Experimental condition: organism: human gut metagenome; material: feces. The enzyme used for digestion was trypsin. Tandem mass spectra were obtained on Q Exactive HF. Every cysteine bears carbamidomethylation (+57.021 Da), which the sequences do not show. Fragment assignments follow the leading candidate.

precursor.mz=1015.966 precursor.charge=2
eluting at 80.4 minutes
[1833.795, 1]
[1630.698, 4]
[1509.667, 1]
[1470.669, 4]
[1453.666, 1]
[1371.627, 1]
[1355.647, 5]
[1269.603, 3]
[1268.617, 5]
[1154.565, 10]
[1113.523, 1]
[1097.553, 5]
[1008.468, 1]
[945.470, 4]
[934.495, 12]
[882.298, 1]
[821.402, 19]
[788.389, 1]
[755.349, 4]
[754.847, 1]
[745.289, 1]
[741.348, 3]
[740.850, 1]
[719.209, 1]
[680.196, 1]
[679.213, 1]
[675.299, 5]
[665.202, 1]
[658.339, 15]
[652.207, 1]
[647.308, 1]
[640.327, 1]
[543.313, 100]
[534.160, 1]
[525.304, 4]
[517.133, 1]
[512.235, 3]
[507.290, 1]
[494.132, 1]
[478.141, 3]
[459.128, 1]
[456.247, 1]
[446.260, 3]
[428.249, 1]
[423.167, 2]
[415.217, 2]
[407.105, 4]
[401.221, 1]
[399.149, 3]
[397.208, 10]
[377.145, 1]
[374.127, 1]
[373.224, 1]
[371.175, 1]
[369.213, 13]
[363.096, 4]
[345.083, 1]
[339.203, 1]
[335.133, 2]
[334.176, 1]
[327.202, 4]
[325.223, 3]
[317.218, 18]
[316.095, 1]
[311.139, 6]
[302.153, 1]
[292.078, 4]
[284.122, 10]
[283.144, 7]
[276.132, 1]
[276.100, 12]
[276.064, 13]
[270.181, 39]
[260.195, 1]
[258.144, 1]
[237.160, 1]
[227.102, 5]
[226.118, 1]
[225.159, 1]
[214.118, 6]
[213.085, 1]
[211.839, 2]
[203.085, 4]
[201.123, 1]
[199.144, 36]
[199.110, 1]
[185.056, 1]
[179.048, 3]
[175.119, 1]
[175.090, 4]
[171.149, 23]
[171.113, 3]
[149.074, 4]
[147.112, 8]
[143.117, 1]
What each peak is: 147.112 = y1 +K, 260.195 = y2 +I, 317.218 = y3 +G, 446.260 = y4 +E, 543.313 = y5 +P, 658.339 = y6 +D, 821.402 = y7 +Y, 934.495 = y8 +I, 1097.553 = y9 +Y, 1154.565 = y10 +G, 1268.617 = y11 +N, 1355.647 = y12 +S, 1470.669 = y13 +D, 1630.698 = y14 +C, 199.144 = b2 +VV, 270.181 = b3 +A, 401.221 = b4 +M, 428.249 = y4-H2O, 525.304 = y5-H2O, 640.327 = y6-H2O, 171.149 = a2, 373.224 = a4, 143.117 = VA-CO internal, 171.113 = VA internal, 175.090 = AM-CO internal, 203.085 = AM internal, 213.085 = DP internal, 227.102 = PE internal, 276.064 = CD internal, 284.122 = PEG internal, 292.078 = MC internal, 302.153 = VAM internal, 334.176 = GYI internal, 335.133 = NGY internal, 345.083 = CDS-H2O internal, 363.096 = CDS internal, 374.127 = DSNG internal, 397.208 = PEGI internal, 399.149 = DPEG internal, 407.105 = MCD internal, 478.141 = AMCD internal
Putative peptide: VVAMCDSNGYIYDPEGIK [high, 99%]
Modifications: only the fixed ones | Molecular formula: C88H135N21O30S2 | Share of listed intensity explained: 75% | Backbone bonds with an ion: 16 of 17 | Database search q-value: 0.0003 | Precursor neutral mass: 2029.917 Da | Order not shown by the fragments: none